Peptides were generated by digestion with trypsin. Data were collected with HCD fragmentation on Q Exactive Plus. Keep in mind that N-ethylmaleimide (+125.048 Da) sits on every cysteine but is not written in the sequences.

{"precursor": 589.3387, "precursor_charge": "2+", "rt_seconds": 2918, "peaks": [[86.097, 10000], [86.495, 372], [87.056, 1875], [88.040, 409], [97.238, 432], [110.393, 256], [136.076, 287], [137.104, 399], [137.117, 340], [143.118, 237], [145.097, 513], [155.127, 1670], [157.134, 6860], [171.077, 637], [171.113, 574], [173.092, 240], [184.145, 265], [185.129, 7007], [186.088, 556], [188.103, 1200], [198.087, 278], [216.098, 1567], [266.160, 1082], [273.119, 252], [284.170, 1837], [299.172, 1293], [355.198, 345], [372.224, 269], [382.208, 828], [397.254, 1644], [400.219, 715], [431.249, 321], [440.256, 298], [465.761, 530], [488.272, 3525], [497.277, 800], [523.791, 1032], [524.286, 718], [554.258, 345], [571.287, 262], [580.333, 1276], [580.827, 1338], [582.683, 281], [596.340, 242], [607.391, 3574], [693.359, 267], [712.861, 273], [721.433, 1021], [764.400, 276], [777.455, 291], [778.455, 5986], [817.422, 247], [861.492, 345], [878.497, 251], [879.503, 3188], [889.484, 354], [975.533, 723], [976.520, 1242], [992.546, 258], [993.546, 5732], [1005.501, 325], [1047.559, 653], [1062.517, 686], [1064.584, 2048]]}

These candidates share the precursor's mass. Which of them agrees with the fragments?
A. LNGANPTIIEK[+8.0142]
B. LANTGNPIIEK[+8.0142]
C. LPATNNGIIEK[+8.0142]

B, LANTGNPIIEK[+8.0142]. Looking at matched b and y ions, we get 4 for A, 15 for B and 5 for C.

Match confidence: near certain
Assigned peaks: L/I immonium at 86.097; N immonium at 87.056; y(1)-H2O at 137.117; y(1) at 155.127; a(2) at 157.134; b(2) at 185.129; internal-AN at 186.088; internal-NT-CO at 188.103; internal-NT-H2O at 198.087; internal-NT at 216.098; y(2)-H2O at 266.160; internal-NTG at 273.119; y(2) at 284.170; b(3) at 299.172; a(4) at 372.224; b(4)-H2O at 382.208; y(3) at 397.254; b(4) at 400.219; y(8)-H2O^2+ at 431.249; y(8)^2+ at 440.256; y(9)-H2O^2+ at 488.272; y(9)^2+ at 497.277; y(10)-H2O^2+ at 523.791; y(10)-NH3^2+ at 524.286; b(6)-NH3 at 554.258; b(6) at 571.287; p-H2O^2+ at 580.333; p-NH3^2+ at 580.827; y(5) at 607.391; y(6) at 721.433; b(8)-NH3 at 764.400; y(7) at 778.455; y(8)-H2O at 861.492; y(8) at 879.503; y(9)-H2O at 975.533; y(9)-NH3 at 976.520; y(9) at 993.546; y(10)-NH3 at 1047.559; y(10) at 1064.584